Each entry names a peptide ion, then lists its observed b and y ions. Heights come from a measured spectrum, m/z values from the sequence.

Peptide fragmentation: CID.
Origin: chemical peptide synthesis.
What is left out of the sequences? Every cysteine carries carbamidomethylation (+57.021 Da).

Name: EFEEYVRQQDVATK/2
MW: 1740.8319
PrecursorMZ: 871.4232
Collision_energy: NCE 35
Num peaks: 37
248.160 39 y2
277.118 15 b2
319.198 160 y3
395.209 5 y7 2+
406.161 27 b3
418.266 543 y4
473.259 5 y8 2+
477.222 2 b7 2+
533.293 71 y5
535.203 18 b4
541.251 7 b8 2+
604.325 107 y10 2+
605.280 18 b9 2+
661.352 37 y6
662.794 61 b10 2+
668.846 212 y11 2+
698.267 81 b5
712.328 31 b11 2+
733.368 61 y12 2+
747.847 23 b12 2+
789.410 108 y7
797.335 64 b6
798.370 59 b13 2+
806.902 286 y13 2+
945.511 200 y8
953.436 110 b7
1044.580 103 y9
1081.495 77 b8
1207.643 92 y10
1209.553 126 b9
1324.580 999 b10
1336.686 30 y11
1423.649 335 b11
1465.728 19 y12
1494.686 324 b12
1595.734 130 b13
1612.797 4 y13

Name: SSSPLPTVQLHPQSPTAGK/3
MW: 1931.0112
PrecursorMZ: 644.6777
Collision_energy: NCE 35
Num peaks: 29
204.134 1 y2
237.140 1 y5 2+
262.103 14 b3
344.685 1 y7 2+
359.156 14 b4
376.219 1 y4
393.211 10 y8 2+
472.240 73 b5
473.272 23 y5
518.283 6 y10 2+
560.304 11 y6
569.293 13 b6
574.309 18 b11 2+
631.846 6 y12 2+
670.341 6 b7
682.370 16 y13 2+
686.865 3 b13 2+
688.362 1 y7
730.896 999 y14 2+
769.409 10 b8
785.415 11 y8
787.438 73 y15 2+
835.965 733 y16 2+
879.481 163 y17 2+
893.460 33 b18 2+
897.468 5 b9
922.474 4 y9
1010.552 3 b10
1147.611 2 b11

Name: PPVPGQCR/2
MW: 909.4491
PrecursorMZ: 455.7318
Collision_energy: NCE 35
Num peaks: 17
175.119 10 y1
195.113 45 b2
260.618 1 y4 2+
294.181 254 b3
309.145 263 y5 2+
335.150 5 y2
358.679 67 y6 2+
391.234 9 b4
407.205 163 y7 2+
448.255 6 b5
463.208 6 y3
520.230 34 y4
576.314 8 b6
617.282 999 y5
716.351 114 y6
736.345 15 b7
813.404 167 y7

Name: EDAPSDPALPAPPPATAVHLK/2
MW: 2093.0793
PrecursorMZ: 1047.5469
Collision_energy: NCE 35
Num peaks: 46
316.114 1 b3
397.256 10 y3
413.167 6 b4
496.324 5 y4
500.199 5 b5
515.806 46 y10 2+
551.324 6 y11 2+
567.361 8 y5
599.851 20 y12 2+
615.226 41 b6
656.393 13 y13 2+
668.409 11 y6
712.278 15 b7
739.446 4 y7
740.438 205 y15 2+
783.316 42 b8
797.951 7 y16 2+
836.499 17 y8
841.467 3 y17 2+
889.994 96 y18 2+
896.400 375 b9
917.952 14 b19 2+
925.512 197 y19 2+
933.552 37 y9
974.494 19 b20 2+
983.026 19 y20 2+
993.452 32 b10
1030.604 402 y10
1064.490 51 b11
1101.641 21 y11
1161.542 6 b12
1198.694 999 y12
1258.595 3 b13
1311.778 79 y13
1355.648 1 b14
1382.815 10 y14
1426.685 2 b15
1479.868 233 y15
1527.733 2 b16
1594.895 4 y16
1598.770 2 b17
1681.927 1 y17
1697.838 7 b18
1778.980 1 y18
1834.897 4 b19
1947.981 3 b20

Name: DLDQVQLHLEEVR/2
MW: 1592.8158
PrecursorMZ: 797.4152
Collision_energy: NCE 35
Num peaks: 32
229.118 18 b2
274.187 217 y2
344.145 69 b3
391.711 14 y6 2+
403.230 115 y3
448.253 17 y7 2+
472.204 140 b4
475.241 6 b8 2+
512.283 20 y8 2+
532.273 280 y4
561.817 76 y9 2+
571.272 187 b5
596.304 2 b10 2+
625.846 534 y10 2+
645.357 414 y5
660.825 9 b11 2+
683.360 419 y11 2+
699.331 80 b6
710.359 9 b12 2+
739.902 255 y12 2+
782.416 971 y6
812.415 106 b7
895.500 595 y7
949.474 258 b8
1023.558 999 y8
1062.558 225 b9
1122.627 305 y9
1191.600 179 b10
1250.685 44 y10
1320.643 336 b11
1365.712 24 y11
1419.711 125 b12

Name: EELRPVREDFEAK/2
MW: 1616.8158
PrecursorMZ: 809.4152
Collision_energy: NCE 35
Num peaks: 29
259.092 8 b2
347.193 17 y3
362.703 14 b6 2+
372.177 26 b3
440.754 21 b7 2+
494.261 175 y4
505.275 58 b8 2+
528.278 84 b4
562.788 558 b9 2+
609.288 85 y5
623.831 11 y10 2+
625.330 15 b5
636.323 65 b10 2+
680.373 999 y11 2+
700.844 430 b11 2+
724.399 62 b6
736.362 554 b12 2+
738.330 73 y6
880.500 54 b7
894.432 15 y7
993.500 16 y8
1009.543 20 b8
1090.553 140 y9
1124.569 162 b9
1246.654 7 y10
1271.638 8 b10
1359.738 10 y11
1400.680 5 b11
1471.718 10 b12

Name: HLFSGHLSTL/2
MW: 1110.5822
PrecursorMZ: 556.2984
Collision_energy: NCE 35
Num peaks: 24
233.150 106 y2
251.150 705 b2
285.666 1 y5 2+
314.177 3 y6 2+
320.182 57 y3
340.169 459 b6 2+
396.711 617 b7 2+
398.219 90 b3
431.227 329 y8 2+
433.266 44 y4
440.227 750 b8 2+
485.251 36 b4
487.769 20 y9 2+
490.751 407 b9 2+
542.272 125 b5
570.325 26 y5
627.346 52 y6
679.331 373 b6
714.378 158 y7
792.415 443 b7
861.446 999 y8
879.447 141 b8
974.531 155 y9
980.495 18 b9